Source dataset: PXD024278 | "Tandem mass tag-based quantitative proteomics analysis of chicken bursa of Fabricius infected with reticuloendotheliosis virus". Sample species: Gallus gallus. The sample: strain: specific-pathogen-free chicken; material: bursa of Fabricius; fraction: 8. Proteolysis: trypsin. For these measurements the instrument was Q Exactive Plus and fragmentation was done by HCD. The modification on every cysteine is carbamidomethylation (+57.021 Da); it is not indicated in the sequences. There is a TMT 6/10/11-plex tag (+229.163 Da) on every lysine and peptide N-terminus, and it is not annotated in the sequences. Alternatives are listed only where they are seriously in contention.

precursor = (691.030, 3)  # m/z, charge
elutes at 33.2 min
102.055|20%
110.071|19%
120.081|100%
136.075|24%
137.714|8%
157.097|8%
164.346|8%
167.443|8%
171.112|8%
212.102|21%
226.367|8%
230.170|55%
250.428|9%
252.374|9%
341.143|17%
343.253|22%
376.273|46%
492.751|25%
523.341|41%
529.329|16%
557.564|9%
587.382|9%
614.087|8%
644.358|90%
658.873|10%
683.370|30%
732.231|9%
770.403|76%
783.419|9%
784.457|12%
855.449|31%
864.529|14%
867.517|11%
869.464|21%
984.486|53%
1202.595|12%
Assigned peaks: y1 at 376.273 | y2 at 523.341 | y3 at 683.370 | y4 at 770.403 | y5 at 869.464 | b1 at 343.253 | b2 at 529.329 | b3 at 644.358 | b5 at 855.449 | b6 at 984.486 | b8 at 1202.595 | internal-AV at 171.112 | internal-PN at 212.102 | internal-PNE at 341.143 | immonium E at 102.055 | immonium F at 120.081 | tag ion at 230.170
Rank 1: LWDPNEFAVSCFK [secure]
Calculated monoisotopic mass: 2070.0650 Da; Backbone bonds with an ion: 10 of 12; Organism: Gallus gallus; Measured neutral mass: 2070.068 Da; Residues the ladder does not order: P4-N5, F7-A8